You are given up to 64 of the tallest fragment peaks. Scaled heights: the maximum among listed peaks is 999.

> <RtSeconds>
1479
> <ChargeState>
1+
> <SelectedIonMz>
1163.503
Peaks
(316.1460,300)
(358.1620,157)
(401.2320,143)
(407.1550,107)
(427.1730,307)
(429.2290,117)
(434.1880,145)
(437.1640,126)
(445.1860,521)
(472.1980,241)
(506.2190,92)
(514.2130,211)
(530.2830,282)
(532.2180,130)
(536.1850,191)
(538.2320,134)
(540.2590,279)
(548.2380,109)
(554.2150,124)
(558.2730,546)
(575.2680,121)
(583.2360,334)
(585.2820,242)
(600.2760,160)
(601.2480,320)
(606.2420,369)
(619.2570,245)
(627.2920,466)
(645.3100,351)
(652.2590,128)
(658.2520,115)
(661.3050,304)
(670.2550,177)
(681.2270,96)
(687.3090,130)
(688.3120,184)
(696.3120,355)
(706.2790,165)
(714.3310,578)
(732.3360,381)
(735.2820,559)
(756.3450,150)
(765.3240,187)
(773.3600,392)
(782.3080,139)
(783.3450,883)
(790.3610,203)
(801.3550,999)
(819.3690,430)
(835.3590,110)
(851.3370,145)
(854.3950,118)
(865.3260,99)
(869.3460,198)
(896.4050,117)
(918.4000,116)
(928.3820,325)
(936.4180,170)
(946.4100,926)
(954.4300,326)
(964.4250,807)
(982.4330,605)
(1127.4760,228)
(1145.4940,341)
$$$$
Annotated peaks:
316.1460  b(3)
358.1620  int. DLE
401.2320  a(4)
429.2290  b(4)
445.1860  int. SDLE
530.2830  a(5)
540.2590  b(5)-H2O
558.2730  b(5)
606.2420  y(5)
627.2920  b(6)-H2O
645.3100  b(6)
714.3310  b(7)-H2O
732.3360  b(7)
735.2820  y(6)
801.3550  b(8)-H2O
819.3690  b(8)
954.4300  a(9)
964.4250  b(9)-H2O
982.4330  b(9)
1145.4940  precursor-H2O
Best hit: LSDLESSSYY (0.99)
Molecular formula: C51H74N10O21; Calculated monoisotopic mass: 1162.5030 Da; Intensity explained: 47%; Bond coverage: 7 of 9; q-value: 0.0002; Protein: Nuclear factor 1 A-type (NFIA, Q12857); Taxon: Homo sapiens

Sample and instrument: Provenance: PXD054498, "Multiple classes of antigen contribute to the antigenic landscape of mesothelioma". Species of origin: Homo sapiens. Sample details: material: pleural effusion cells; clinical group: epithelioid malignant pleural mesothelioma; extract: HLA class I peptides (W6/32 immunoprecipitation). Take into account that no protease digestion was applied to these peptides. Mass spectrometer used: Bruker Daltonics timsTOF series.